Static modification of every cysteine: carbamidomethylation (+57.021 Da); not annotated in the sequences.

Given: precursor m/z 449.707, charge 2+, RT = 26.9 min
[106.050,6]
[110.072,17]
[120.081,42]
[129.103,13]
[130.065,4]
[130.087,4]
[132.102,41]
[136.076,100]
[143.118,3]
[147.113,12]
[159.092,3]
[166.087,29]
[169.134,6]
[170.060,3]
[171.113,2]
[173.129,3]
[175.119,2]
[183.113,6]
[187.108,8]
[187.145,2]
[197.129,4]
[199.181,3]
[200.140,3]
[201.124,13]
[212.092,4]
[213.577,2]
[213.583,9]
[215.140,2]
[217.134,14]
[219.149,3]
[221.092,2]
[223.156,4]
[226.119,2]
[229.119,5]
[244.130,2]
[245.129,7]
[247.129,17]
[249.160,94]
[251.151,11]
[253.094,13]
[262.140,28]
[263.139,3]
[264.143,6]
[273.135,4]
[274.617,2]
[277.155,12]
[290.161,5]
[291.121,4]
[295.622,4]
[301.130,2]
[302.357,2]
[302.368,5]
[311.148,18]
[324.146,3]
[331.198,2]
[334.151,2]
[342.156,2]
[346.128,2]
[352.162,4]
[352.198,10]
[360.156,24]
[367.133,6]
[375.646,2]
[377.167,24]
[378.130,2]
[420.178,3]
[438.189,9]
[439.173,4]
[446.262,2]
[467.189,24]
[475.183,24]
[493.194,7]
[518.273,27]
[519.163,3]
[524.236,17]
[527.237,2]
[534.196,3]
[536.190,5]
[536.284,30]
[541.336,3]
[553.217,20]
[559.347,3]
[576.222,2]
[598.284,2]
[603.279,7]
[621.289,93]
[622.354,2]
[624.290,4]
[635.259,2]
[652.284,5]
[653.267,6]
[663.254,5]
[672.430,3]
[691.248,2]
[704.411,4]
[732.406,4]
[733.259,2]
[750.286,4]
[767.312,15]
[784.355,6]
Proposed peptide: NWHDVDL
Estimated probability: 99%
Chemical formula: C40H55N11O13 | Monoisotopic mass: 897.3981 Da | Matched intensity: 15% | Bonds covered: 5 of 6 | Peptide ends: one end was not made by the enzyme | Order not fixed by the main ion series: N1-W2
Peak labels: 132.10 y1 | 553.22 b4 | 247.13 y2 | 110.07 imm(H) | 767.31 b6 | 438.19 b3 | 652.28 b5 | 536.19 b4-NH3 | 229.12 y2-H2O | 750.29 b6-NH3 | 273.14 a2 | 624.29 a5 | 420.18 b3-H2O | 159.09 imm(W) | 635.26 b5-NH3 | 598.28 y5 | 375.65 b6-NH3^2 | 301.13 b2

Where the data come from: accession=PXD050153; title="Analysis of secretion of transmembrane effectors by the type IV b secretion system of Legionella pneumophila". Sample from Legionella pneumophila. Sucrose gradient membrane fractionation into 12 fractions, optional 8 M urea extraction, SDS-PAGE, in-gel trypsin/chymotrypsin digestion; Easy-nLC 1200 reversed phase 57 or 87 min gradient, Q Exactive HF data-dependent HCD. Digestion: trypsin. The data were collected using HCD fragmentation.